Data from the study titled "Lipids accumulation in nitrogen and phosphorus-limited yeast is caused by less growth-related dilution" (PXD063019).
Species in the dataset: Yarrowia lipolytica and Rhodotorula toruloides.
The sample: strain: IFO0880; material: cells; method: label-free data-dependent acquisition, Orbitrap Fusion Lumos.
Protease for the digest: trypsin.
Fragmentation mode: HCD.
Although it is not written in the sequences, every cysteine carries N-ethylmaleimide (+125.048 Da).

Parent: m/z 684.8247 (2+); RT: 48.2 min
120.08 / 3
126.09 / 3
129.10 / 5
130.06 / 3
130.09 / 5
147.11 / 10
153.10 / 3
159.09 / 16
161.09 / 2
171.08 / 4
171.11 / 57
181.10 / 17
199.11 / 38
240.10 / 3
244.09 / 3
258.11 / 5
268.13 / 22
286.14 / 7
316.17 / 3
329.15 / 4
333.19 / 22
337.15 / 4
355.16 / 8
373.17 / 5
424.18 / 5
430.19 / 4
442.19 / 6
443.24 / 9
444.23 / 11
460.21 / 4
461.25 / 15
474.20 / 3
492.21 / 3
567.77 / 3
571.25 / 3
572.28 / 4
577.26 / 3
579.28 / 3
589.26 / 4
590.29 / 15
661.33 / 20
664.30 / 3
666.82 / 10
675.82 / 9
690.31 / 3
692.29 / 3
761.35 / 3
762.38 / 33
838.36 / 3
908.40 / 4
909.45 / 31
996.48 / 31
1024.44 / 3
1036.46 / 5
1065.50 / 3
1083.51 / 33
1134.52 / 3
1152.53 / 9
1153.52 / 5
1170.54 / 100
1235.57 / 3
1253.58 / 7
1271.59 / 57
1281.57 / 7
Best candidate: PTSSSFTAEQWK (confidence 99%)
Mods: none; Molecular formula: C61H89N15O21; Calculated monoisotopic mass: 1367.6357 Da; Precursor error: -0.7 ppm; Backbone bonds with an ion: 11 of 11; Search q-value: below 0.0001; Peptide ends: one end was not made by the enzyme; Order not shown by the fragments: none
Annotated peaks:
ion	m/z
y1	147.11
y2	333.19
y3	461.25
y4	590.29
y5	661.33
y6	762.38
y7	909.45
y8	996.48
y9	1083.51
y10	1170.54
y11	1271.59
b2	199.11
b3	286.14
b4	373.17
b5	460.21
b9	908.40
b10	1036.46
y1-18	129.10
y1-17	130.09
y2-17	316.17
y3-18	443.24
y3-17	444.23
y4-18	572.28
y9-18	1065.50
y10-18	1152.53
y10-17	1153.52
y10-17(2+)	577.26
y11-18	1253.58
b2-18	181.10
b3-18	268.13
b4-18	355.16
b5-18	442.19
b6-18	589.26
b7-18	690.31
b8-18	761.35
a2	171.11
parent-18(2+)	675.82
internal-EQ-18	240.10
internal-EQ	258.11
internal-AEQ	329.15
internal-TAEQ	430.19
imm(F)	120.08
imm(W)	159.09